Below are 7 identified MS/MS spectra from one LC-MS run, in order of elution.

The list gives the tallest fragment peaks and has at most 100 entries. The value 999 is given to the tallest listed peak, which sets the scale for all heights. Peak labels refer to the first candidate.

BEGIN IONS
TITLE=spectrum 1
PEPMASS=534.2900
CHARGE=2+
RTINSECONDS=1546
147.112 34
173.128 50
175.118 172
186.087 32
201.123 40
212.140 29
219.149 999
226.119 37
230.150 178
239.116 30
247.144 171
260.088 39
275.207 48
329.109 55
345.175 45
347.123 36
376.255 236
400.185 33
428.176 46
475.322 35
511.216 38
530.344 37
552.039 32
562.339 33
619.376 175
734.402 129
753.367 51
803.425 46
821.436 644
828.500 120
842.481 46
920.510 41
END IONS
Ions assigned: 147.112 -> y1+; 173.128 -> internal VT-CO; 201.123 -> internal VT; 212.140 -> internal TK-H2O; 219.149 -> a2+; 230.150 -> internal TK; 247.144 -> b2+; 260.088 -> internal SDG; 275.207 -> y2+; 345.175 -> internal GSVT; 376.255 -> y3+; 475.322 -> y4+; 619.376 -> y6+; 734.402 -> y7+; 803.425 -> y8-H2O+; 821.436 -> y8+; 920.510 -> y9+
Putative IDs: {"FVSDGSVTKK": "very strong, 99%"}
Mods: none
Residues the ladder does not order: G5-S6

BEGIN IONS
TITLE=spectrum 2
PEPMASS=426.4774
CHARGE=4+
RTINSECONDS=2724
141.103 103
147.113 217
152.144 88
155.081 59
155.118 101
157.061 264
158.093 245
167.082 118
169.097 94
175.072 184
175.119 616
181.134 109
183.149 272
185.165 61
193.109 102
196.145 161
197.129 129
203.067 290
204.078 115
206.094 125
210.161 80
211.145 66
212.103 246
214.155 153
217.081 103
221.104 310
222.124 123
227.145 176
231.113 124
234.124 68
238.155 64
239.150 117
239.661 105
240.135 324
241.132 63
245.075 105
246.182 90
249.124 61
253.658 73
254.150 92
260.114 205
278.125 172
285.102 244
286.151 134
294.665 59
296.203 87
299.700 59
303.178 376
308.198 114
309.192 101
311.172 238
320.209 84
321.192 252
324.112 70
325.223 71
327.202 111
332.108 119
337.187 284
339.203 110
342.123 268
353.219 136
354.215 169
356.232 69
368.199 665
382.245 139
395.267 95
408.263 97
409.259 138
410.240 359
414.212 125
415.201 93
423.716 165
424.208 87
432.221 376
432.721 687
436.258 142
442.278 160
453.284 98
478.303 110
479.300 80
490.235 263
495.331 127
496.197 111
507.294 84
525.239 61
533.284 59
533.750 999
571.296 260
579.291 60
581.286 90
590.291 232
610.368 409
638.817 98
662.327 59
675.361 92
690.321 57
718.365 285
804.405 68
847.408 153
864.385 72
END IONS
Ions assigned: 141.103 -> internal AP-CO; 158.093 -> y1-NH3+; 169.097 -> internal AP; 175.072 -> internal SD-CO; 175.119 -> y1+; 183.149 -> internal PL-CO; 203.067 -> internal SD; 211.145 -> internal PL; 239.150 -> b2-H2O+; 240.135 -> b2-NH3+; 253.658 -> b5-H2O++; 254.150 -> b5-NH3++; 286.151 -> y3-NH3+; 294.665 -> y5++; 303.178 -> y3+; 332.108 -> internal SDE; 339.203 -> b3-NH3+; 356.232 -> b3+; 368.199 -> y6++; 409.259 -> b4-H2O+; 410.240 -> b4-NH3+; 414.212 -> y4-H2O+; 423.716 -> y7-H2O++; 424.208 -> y7-NH3++; 432.221 -> y4+; 432.721 -> y7++; 490.235 -> y8++; 507.294 -> b5-NH3+; 525.239 -> y9-NH3++; 533.750 -> y9++; 571.296 -> y5-NH3+; 581.286 -> y10-H2O++; 590.291 -> y10++; 638.817 -> y11++; 718.365 -> y6-NH3+; 847.408 -> y7-NH3+
Putative IDs: {"QKVAPLSDEFREGAR": "very strong, 99%"}
Mods: none
Residues the ladder does not order: Q1-V3, G13-A14

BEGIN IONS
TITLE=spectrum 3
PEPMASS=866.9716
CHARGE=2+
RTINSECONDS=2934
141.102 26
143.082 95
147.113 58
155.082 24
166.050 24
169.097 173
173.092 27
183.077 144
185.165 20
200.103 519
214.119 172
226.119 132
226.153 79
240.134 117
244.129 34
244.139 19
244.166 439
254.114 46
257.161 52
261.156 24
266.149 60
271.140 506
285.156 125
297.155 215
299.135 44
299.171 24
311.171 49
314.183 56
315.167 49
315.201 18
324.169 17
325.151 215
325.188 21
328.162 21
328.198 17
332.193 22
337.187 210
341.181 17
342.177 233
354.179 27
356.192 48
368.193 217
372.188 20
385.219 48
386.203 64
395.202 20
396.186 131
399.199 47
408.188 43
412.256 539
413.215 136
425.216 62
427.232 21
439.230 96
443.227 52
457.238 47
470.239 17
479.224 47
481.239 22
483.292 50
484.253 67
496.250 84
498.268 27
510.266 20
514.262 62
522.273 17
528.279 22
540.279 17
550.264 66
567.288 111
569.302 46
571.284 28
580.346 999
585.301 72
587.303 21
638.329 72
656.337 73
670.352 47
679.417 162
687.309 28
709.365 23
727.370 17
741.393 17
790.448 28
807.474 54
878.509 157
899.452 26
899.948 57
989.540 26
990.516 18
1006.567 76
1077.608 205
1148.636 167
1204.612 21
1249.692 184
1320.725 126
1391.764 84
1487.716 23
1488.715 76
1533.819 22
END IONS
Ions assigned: 141.102 -> internal PA-CO; 143.082 -> internal AA; 147.113 -> y1+; 155.082 -> internal AT-H2O; 169.097 -> internal PA; 173.092 -> internal AT; 183.077 -> b2-NH3+; 200.103 -> b2+; 214.119 -> internal AAA; 226.119 -> internal AAT-H2O; 226.153 -> y2-H2O+; 240.134 -> internal APA; 244.129 -> internal AAT; 244.166 -> y2+; 254.114 -> b3-NH3+; 266.149 -> internal PAP; 271.140 -> b3+; 285.156 -> internal AAAA; 299.171 -> internal AQV; 314.183 -> a4+; 315.167 -> internal AAAT; 315.201 -> y3+; 324.169 -> b4-H2O+; 325.151 -> b4-NH3+; 325.188 -> internal QVP; 328.162 -> internal QAQ; 337.187 -> internal PAPA; 342.177 -> b4+; 372.188 -> internal TAAQ; 385.219 -> a5+; 395.202 -> b5-H2O+; 396.186 -> b5-NH3+; 399.199 -> internal AQAQ; 412.256 -> y4+; 413.215 -> b5+; 427.232 -> internal QAQV; 483.292 -> y5+; 484.253 -> b6+; 567.288 -> b7-H2O+; 580.346 -> y6+; 585.301 -> b7+; 638.329 -> b8-H2O+; 656.337 -> b8+; 679.417 -> y7+; 709.365 -> b9-H2O+; 727.370 -> b9+; 790.448 -> y8-NH3+; 807.474 -> y8+; 878.509 -> y9+; 989.540 -> y10-NH3+; 1006.567 -> y10+; 1077.608 -> y11+; 1148.636 -> y12+; 1249.692 -> y13+; 1320.725 -> y14+; 1391.764 -> y15+
Putative IDs: {"AQAAAATAAQAQVPAPAPK": "very strong, 99%"}
Mods: none
Residues the ladder does not order: A1-Q2

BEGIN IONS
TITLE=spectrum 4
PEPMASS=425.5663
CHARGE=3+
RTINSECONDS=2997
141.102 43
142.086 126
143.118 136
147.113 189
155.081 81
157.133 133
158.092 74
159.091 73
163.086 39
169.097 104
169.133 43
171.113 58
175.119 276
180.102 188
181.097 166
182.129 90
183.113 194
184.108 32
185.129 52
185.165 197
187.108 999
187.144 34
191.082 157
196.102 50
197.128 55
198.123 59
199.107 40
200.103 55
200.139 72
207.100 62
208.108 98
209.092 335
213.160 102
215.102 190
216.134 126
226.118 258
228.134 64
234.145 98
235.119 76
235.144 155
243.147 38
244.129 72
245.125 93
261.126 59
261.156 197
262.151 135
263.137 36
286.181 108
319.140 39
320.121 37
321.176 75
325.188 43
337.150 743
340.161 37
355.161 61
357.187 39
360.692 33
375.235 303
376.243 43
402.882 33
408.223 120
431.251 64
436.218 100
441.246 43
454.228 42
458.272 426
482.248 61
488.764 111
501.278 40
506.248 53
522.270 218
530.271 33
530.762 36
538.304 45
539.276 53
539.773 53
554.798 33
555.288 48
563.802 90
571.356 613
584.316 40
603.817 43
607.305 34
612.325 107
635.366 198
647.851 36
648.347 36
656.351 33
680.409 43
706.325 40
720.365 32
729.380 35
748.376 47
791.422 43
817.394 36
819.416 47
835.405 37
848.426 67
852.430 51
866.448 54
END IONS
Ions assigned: 147.113 -> y1+; 159.091 -> Imm-W; 200.103 -> b3+; 216.134 -> y2-H2O+; 234.145 -> y2+; 245.125 -> y4-H2O++; 321.176 -> y3+; 488.764 -> y8++; 538.304 -> y9++
Putative IDs: {"AGAVAERLWSSK": "strong, 90%"}
Mods: none
Residues the ladder does not order: A1-A3, A5-W9

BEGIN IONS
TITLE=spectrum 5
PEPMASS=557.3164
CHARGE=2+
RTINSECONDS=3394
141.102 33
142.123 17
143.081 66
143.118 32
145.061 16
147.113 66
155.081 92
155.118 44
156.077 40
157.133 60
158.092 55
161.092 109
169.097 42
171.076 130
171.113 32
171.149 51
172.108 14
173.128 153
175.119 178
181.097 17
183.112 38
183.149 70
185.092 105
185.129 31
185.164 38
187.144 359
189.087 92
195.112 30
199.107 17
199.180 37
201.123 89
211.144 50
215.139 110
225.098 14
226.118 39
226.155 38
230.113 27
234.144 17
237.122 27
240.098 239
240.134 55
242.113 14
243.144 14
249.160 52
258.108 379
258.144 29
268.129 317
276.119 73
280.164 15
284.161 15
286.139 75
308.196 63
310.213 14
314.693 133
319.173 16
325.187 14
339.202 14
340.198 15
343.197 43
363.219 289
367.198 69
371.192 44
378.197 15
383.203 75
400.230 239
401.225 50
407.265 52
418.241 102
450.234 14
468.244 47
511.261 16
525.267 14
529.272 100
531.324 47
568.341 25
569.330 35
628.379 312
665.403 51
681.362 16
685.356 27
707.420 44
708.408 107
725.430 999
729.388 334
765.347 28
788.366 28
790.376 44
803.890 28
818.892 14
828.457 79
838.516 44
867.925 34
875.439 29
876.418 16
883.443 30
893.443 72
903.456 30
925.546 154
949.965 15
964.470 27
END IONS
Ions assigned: 145.061 -> internal GS; 158.092 -> y1-NH3+; 161.092 -> a2+; 171.076 -> b2-H2O+; 173.128 -> internal SL-CO; 175.119 -> y1+; 183.112 -> internal SL-H2O; 183.149 -> internal LP-CO; 189.087 -> b2+; 195.112 -> internal PP; 201.123 -> internal SL; 211.144 -> internal LP; 258.108 -> b3-H2O+; 276.119 -> b3+; 308.196 -> internal LPP; 310.213 -> internal PIV; 314.693 -> y6++; 319.173 -> y3+; 363.219 -> y7++; 371.192 -> b4-H2O+; 400.230 -> y4-H2O+; 407.265 -> internal PPIV; 418.241 -> y4+; 468.244 -> b5-H2O+; 531.324 -> y5+; 628.379 -> y6+; 707.420 -> y7-H2O+; 708.408 -> y7-NH3+; 725.430 -> y7+; 838.516 -> y8+; 925.546 -> y9+
Putative IDs: {"TSSLPPIVGSR": "very strong, 99%"}
Mods: none
Residues the ladder does not order: T1-S2, G9-S10

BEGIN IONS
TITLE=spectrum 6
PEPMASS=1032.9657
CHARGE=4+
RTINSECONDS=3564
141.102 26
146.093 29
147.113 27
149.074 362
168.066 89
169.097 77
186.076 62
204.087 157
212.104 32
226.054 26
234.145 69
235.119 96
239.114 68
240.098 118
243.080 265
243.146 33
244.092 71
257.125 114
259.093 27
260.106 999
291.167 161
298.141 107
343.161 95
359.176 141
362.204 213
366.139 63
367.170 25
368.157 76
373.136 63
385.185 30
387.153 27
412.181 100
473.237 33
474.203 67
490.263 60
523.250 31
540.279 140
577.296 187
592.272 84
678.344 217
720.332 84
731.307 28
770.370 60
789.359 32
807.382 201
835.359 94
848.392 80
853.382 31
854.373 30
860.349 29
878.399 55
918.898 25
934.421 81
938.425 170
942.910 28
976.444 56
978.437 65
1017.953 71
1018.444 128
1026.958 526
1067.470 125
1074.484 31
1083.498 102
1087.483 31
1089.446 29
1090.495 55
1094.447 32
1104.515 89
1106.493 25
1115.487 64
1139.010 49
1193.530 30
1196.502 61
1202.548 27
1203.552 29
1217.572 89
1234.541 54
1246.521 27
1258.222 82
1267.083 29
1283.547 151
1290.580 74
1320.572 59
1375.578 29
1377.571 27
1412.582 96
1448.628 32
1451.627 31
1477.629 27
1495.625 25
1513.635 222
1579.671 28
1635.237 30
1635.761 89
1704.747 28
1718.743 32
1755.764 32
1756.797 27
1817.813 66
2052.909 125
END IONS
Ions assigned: 141.102 -> internal PA-CO; 147.113 -> y1+; 169.097 -> internal PA; 234.145 -> y2+; 235.119 -> internal PH; 243.080 -> b2-NH3+; 243.146 -> internal NK; 244.092 -> internal DQ; 257.125 -> internal QQ; 259.093 -> internal EE; 260.106 -> b2+; 291.167 -> y3+; 298.141 -> internal PAE; 343.161 -> internal QVD; 359.176 -> b3+; 362.204 -> y4+; 373.136 -> internal DQE; 385.185 -> internal QQQ; 387.153 -> internal QEE; 412.181 -> internal PAEN; 473.237 -> y5-NH3+; 474.203 -> b4+; 490.263 -> y5+; 540.279 -> internal PAENK; 577.296 -> y6+; 592.272 -> internal PHVEE; 678.344 -> y7+; 720.332 -> internal PHVEEQ; 731.307 -> b6+; 807.382 -> y8+; 854.373 -> b14++; 860.349 -> b7+; 878.399 -> y16++; 938.425 -> y9+; 942.910 -> y17++; 978.437 -> y18++; 1017.953 -> y19-H2O++; 1018.444 -> y19-NH3++; 1026.958 -> y19++; 1067.470 -> y10+; 1074.484 -> y20-H2O++; 1083.498 -> y20++; 1090.495 -> y29+++; 1094.447 -> b9+; 1139.010 -> y21-NH3++; 1193.530 -> b10+; 1196.502 -> y11+; 1202.548 -> y22-H2O++; 1267.083 -> y23-NH3++; 1283.547 -> y12+; 1290.580 -> y34+++; 1412.582 -> y13+; 1451.627 -> b12+; 1495.625 -> y14-H2O+; 1513.635 -> y14+; 1579.671 -> b13+; 1635.237 -> y29++; 1755.764 -> y16+; 2052.909 -> y19+
Putative IDs: {"MQVDQEEPHVEEQQQQLPAENKTESEEMETSQAGSK": "very strong, 99%"}
Mods: none
Residues the ladder does not order: M1-Q2, Q5-E6, P8-H9, N21-K22

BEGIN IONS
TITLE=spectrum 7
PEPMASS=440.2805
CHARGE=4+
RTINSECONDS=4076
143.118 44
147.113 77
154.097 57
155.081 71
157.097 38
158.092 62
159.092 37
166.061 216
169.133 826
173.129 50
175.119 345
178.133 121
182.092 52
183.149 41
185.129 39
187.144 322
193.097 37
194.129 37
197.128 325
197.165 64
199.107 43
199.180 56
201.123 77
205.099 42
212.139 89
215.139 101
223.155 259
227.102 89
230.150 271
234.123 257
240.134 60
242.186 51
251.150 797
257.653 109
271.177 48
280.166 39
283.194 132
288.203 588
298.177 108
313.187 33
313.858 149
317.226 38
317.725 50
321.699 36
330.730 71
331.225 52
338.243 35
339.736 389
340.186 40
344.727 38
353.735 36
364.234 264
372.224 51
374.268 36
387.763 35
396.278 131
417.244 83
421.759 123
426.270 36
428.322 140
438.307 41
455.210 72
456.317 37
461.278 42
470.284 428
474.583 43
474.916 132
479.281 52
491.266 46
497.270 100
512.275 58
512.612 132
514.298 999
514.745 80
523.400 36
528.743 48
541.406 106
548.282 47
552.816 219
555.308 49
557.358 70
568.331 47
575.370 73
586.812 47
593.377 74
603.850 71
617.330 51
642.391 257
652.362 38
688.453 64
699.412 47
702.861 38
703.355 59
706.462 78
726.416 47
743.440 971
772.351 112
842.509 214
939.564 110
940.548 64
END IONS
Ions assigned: 158.092 -> y1-NH3+; 169.133 -> internal PV-CO; 173.129 -> internal VT-CO; 175.119 -> y1+; 187.144 -> internal TL-CO; 197.128 -> internal PV; 199.107 -> internal PE-CO; 201.123 -> internal VT; 212.139 -> internal KT-H2O; 215.139 -> internal TL; 223.155 -> a2+; 227.102 -> internal PE; 230.150 -> internal KT; 242.186 -> internal IK; 251.150 -> b2+; 257.653 -> y4++; 271.177 -> y2-NH3+; 280.166 -> internal PVT-H2O; 288.203 -> y2+; 298.177 -> internal PVT; 313.187 -> y5-NH3++; 313.858 -> y8+++; 321.699 -> y5++; 340.186 -> internal PEI; 344.727 -> b6-H2O++; 353.735 -> b6++; 364.234 -> b3+; 372.224 -> y6++; 417.244 -> y3+; 421.759 -> y7++; 426.270 -> internal PVTK; 456.317 -> internal IKTL; 461.278 -> y8-H2O++; 470.284 -> y8++; 497.270 -> y4-NH3+; 514.298 -> y4+; 575.370 -> b5-H2O+; 593.377 -> b5+; 642.391 -> y5+; 652.362 -> internal PVTKPE; 688.453 -> b6-H2O+; 706.462 -> b6+; 726.416 -> y6-NH3+; 743.440 -> y6+; 842.509 -> y7+; 939.564 -> y8+
Putative IDs: {"LHIKTLLPVTKPEIR": "very strong, 99%"}
Mods: none
Residues the ladder does not order: L1-H2, K4-T5

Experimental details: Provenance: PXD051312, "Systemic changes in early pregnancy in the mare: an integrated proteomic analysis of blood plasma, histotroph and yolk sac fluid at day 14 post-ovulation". Taxon: Equus caballus. Digest: trypsin. Fragmentation used: HCD.